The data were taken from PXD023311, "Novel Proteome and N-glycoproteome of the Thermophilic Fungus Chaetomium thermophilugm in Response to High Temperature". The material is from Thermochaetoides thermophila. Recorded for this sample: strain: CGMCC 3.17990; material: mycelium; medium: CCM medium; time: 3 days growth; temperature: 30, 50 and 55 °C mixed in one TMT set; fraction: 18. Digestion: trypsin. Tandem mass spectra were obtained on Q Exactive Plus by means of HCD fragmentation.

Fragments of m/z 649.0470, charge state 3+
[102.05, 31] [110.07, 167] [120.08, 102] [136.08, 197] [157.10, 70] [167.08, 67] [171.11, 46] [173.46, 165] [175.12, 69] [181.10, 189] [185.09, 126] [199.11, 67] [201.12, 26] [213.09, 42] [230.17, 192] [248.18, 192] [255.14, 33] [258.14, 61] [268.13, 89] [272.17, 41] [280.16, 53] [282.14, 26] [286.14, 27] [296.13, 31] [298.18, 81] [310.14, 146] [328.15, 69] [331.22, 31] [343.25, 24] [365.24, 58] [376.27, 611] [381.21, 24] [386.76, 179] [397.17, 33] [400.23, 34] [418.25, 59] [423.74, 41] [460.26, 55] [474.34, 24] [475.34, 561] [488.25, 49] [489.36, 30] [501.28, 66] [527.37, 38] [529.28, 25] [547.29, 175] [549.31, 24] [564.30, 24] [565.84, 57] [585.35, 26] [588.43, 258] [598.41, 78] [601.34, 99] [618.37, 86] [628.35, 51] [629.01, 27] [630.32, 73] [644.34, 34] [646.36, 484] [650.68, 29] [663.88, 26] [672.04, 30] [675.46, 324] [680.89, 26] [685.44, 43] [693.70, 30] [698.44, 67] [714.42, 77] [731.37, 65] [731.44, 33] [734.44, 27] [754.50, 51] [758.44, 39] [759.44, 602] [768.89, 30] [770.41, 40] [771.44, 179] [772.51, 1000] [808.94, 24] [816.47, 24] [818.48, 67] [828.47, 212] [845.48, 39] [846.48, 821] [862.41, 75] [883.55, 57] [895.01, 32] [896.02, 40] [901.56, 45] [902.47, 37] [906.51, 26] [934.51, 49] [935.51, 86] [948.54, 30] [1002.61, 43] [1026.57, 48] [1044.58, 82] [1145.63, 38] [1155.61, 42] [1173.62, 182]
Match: [TMT6plex]-TESVLSPTEPSLVK[TMT6plex]
Confidence: very strong, 99%
Elemental formula: C81[13C]8H151N17[15N]2O28
Calculated monoisotopic mass: 1944.1185 Da
Precursor error: +0.3 ppm
Bond coverage: 13 of 13
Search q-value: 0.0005
From protein: Putative myosin MYO2 protein (CTHT_0028070, G0S7G6)
Position in protein: 361-374
Species: Chaetomium thermophilum
Precursor neutral mass: 1944.119 Da
Ions assigned:
- 376.27: y1
- 475.34: y2
- 588.43: y3
- 675.46: y4
- 772.51: y5
- 386.76: y5 2+
- 901.56: y6
- 1002.61: y7
- 331.22: b1
- 460.26: b2
- 547.29: b3
- 646.36: b4
- 759.44: b5
- 846.48: b6
- 1044.58: b8
- 1173.62: b9
- 754.50: y5-H2O
- 883.55: y6-H2O
- 734.44: y12-H2O 2+
- 529.28: b3-H2O
- 628.35: b4-H2O
- 828.47: b6-H2O
- 1026.57: b8-H2O
- 1155.61: b9-H2O
- 618.37: a4
- 818.48: a6
- 157.10: int(SP-CO)
- 167.08: int(SP-H2O)
- 171.11: int(PT-CO)
- 181.10: int(PT-H2O)
- 185.09: int(SP)
- 199.11: int(PT)
- 201.12: int(LS)
- 268.13: int(SPT-H2O)
- 280.16: int(LSP-H2O)
- 286.14: int(SPT)
- 298.18: int(LSP)
- 310.14: int(PTE-H2O)
- 328.15: int(PTE)
- 102.05: Imm-E
- 230.17: intact tag